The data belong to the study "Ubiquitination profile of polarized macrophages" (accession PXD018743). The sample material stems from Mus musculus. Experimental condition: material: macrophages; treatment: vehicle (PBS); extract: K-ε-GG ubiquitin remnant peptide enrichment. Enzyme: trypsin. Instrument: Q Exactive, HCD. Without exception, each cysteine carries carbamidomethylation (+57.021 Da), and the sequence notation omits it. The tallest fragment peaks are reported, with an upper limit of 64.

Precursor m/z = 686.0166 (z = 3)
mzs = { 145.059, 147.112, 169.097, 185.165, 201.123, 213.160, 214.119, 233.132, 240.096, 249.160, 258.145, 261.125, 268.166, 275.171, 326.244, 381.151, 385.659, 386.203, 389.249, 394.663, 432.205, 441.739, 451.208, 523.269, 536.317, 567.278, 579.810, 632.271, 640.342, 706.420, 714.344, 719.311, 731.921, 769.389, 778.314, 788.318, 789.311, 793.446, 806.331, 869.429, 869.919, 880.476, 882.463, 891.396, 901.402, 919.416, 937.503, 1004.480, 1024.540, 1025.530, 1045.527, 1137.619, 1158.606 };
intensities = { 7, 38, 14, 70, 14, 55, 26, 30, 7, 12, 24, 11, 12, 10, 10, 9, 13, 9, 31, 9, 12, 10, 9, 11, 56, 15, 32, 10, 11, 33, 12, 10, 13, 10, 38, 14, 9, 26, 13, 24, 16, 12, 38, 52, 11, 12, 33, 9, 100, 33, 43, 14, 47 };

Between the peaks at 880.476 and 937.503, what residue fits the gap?
It works out to 57.027, which fits glycine (G) (residue mass 57.021).

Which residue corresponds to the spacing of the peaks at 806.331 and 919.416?
The residue matching the gap of 113.085 is leucine or isoleucine (L/I), residue mass 113.084.

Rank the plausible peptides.
M(+15.99)LENQSSLLSGSSGIFK(+114.04)K
How sure: 99%

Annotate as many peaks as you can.
y1 = 147.112; a2 = 233.132; internal LSG = 258.145; b2 = 261.125; y2 = 389.249; y3 = 536.317; b5 = 632.271; y5 = 706.420; b7-H2O = 788.318; b7-NH3 = 789.311; y6 = 793.446; b7 = 806.331; y7 = 880.476; b8-H2O = 901.402; b8 = 919.416; y8 = 937.503; y9 = 1024.540; y10 = 1137.619

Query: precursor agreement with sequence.
Taking 686.0175 as the calculated m/z, the error equals -1.3 ppm.

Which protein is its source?
Monocarboxylate transporter 10 (Slc16a10, Q3U9N9), residues 489 to 506.

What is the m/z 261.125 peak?
You are looking at b2 at m/z 261.125, which corresponds to the first 2 residues (ML), charge 1+.

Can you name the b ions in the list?
b2, b5, b7 and b8.